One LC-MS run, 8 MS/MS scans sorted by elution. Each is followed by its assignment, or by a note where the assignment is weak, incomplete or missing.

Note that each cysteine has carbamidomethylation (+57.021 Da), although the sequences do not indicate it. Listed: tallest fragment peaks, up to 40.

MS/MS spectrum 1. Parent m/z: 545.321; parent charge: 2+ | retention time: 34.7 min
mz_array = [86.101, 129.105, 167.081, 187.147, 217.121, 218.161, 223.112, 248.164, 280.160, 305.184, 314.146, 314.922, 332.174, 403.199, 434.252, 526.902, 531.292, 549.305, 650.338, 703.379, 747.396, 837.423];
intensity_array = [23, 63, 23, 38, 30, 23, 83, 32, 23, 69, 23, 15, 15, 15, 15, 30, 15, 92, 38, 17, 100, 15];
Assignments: 305.184 [y3 +SAK], 549.305 [y5 +PF], 650.338 [y6 +T], 747.396 [y7 +P], 531.292 [y5-H2O], 187.147 [a2], 403.199 [internal PFSA]
Proposed peptides:
1) TLKPTPFSAK (strong, 90%)
Stretches of unproven order: T1-K3, P6-F7, S8-K10

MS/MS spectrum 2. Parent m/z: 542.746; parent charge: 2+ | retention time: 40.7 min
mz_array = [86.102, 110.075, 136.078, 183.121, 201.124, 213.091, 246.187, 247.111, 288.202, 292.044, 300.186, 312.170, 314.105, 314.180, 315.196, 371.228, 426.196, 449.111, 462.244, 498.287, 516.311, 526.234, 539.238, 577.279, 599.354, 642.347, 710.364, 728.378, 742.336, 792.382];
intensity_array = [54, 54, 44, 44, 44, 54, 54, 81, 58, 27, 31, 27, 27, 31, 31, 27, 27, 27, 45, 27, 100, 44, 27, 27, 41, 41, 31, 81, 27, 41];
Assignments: 288.202 [y2 +IR], 516.311 [y4 +EV], 792.382 [y6 +EM[Oxidation]], 599.354 [y5-CH4SO], 136.078 [imm. Y]
Proposed peptides:
1) EYEM[Oxidation]EVIR (strong, 90%)
Stretches of unproven order: E1-Y2, E3-M4, E5-V6, I7-R8

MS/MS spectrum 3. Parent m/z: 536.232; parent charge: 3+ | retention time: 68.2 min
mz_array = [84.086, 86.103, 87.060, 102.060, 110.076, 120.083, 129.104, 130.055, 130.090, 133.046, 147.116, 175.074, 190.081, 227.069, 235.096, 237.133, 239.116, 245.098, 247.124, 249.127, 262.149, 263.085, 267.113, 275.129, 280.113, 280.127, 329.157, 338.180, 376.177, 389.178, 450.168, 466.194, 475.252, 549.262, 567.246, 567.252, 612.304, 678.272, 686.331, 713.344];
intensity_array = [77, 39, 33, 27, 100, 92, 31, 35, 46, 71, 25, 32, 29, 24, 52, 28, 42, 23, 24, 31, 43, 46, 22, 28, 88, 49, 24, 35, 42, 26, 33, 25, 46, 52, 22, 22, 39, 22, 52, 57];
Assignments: 376.177 [y3 +NDK], 475.252 [y4 +V], 612.304 [y5 +H], 713.344 [y6 +T], 280.113 [a2], 338.180 [internal THV], 120.083 [imm. F]
Proposed peptides:
1) CFEDDNITHVNDK (strong, 90%)
Stretches of unproven order: C1-I7, N11-K13

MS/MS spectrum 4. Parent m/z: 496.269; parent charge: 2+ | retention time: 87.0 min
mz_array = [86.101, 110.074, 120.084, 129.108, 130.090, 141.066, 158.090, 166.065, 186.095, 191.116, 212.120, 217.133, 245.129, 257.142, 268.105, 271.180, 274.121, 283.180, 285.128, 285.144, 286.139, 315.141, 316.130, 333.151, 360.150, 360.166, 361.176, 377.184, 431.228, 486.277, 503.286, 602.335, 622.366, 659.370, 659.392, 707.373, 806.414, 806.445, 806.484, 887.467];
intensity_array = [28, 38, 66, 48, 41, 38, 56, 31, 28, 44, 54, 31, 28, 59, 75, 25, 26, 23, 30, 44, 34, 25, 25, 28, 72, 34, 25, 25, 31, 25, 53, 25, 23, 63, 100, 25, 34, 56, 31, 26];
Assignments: 503.286 [y5], 659.392 [y7 +GV], 806.445 [y8 +F], 333.151 [b3 +NAF], 271.180 [y2-NH3], 315.141 [b3-H2O], 316.130 [b3-NH3], 158.090 [a2], 120.084 [imm. F]
Proposed peptides:
1) NAFGVGGTIR (strong, 90%)
Stretches of unproven order: N1-A2, G4-V5, G6-R10

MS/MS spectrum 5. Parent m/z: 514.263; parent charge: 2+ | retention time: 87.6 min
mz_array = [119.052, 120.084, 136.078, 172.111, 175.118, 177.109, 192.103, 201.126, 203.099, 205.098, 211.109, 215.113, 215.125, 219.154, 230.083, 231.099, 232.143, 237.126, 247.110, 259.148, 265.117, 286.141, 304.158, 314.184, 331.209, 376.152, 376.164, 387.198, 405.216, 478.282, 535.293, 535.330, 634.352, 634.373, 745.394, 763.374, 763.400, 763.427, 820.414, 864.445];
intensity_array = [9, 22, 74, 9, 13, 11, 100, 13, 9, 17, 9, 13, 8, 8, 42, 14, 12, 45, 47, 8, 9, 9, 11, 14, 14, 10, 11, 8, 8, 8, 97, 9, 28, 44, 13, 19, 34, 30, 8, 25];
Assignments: 175.118 [y1 +R], 232.143 [y2 +G], 331.209 [y3 +V], 478.282 [y4 +F], 535.293 [y5 +G], 634.373 [y6 +V], 763.400 [y7 +E], 864.445 [y8 +T], 265.117 [b2 +YT], 215.113 [y2-NH3], 314.184 [y3-NH3], 745.394 [y7-H2O], 247.110 [b2-H2O], 376.152 [b3-H2O], 237.126 [a2], 205.098 [internal GF], 231.099 [internal TE], 286.141 [internal EVG], 136.078 [imm. Y]
Proposed peptides:
1) YTEVGFVGR (very strong, 99%)
Stretches of unproven order: none

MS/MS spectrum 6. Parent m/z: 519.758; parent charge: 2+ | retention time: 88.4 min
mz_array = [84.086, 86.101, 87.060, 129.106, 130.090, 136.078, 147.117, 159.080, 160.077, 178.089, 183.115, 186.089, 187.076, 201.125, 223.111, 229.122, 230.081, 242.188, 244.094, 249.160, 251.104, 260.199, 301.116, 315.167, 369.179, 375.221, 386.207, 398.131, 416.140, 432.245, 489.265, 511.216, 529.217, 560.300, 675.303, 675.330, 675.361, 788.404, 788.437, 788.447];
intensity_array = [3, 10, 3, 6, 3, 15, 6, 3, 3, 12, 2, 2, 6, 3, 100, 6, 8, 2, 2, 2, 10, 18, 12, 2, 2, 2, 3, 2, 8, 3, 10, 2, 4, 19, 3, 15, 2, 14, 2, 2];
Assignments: 260.199 [y2 +LK], 375.221 [y3 +D], 432.245 [y4 +G], 489.265 [y5 +G], 560.300 [y6 +A], 675.330 [y7 +D], 788.404 [y8 +L], 251.104 [b2 +SY], 223.111 [a2], 244.094 [internal DAG], 301.116 [internal DAGG], 136.078 [imm. Y]
Proposed peptides:
1) SYLDAGGDLK (very strong, 99%)
Stretches of unproven order: S1-Y2, L9-K10

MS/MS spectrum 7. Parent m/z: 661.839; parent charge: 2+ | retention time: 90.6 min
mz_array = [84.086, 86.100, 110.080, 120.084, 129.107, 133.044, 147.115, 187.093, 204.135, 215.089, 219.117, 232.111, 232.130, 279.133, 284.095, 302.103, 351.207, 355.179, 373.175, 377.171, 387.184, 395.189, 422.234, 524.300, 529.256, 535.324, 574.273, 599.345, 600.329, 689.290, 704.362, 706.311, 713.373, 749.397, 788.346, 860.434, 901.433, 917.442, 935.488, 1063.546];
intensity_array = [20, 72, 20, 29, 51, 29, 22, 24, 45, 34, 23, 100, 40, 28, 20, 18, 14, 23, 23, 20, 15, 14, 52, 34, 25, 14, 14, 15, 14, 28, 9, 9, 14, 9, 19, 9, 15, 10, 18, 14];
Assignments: 147.115 [y1 +K], 204.135 [y2 +G], 351.207 [y3 +F], 422.234 [y4 +A], 535.324 [y5 +I], 935.488 [y9], 574.273 [b5], 689.290 [b6 +D], 788.346 [b7 +V], 901.433 [b8 +I], 133.044 [a1], 232.111 [a2]
Proposed peptides:
1) CVKEGDVIAFGK (very strong, 99%)
Stretches of unproven order: C1-K3, E4-G5

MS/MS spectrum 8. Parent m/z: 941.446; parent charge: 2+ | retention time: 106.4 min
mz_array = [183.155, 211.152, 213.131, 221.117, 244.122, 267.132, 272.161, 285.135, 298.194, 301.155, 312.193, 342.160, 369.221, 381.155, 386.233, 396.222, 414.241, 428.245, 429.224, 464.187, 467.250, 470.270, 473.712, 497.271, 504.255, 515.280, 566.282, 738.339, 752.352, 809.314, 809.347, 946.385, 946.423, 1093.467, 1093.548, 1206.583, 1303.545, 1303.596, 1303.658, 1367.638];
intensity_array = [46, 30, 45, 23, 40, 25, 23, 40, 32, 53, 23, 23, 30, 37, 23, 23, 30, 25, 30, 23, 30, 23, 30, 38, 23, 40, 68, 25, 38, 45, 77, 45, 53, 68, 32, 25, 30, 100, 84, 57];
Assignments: 1367.638 [y12], 301.155 [b4], 414.241 [b5 +L], 515.280 [b6 +T], 566.282 [y5-CH4SO], 946.423 [y9-CH4SO], 1206.583 [y11-CH4SO], 396.222 [b5-H2O], 497.271 [b6-H2O]
Proposed peptides:
1) SGVGLTPLFHGGEHM[Oxidation]NGR (weak, 60%)

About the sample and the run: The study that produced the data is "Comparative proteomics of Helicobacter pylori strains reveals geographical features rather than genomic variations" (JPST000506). Conditions of this sample: organism: Helicobacter pylori. Cleavage enzyme: trypsin.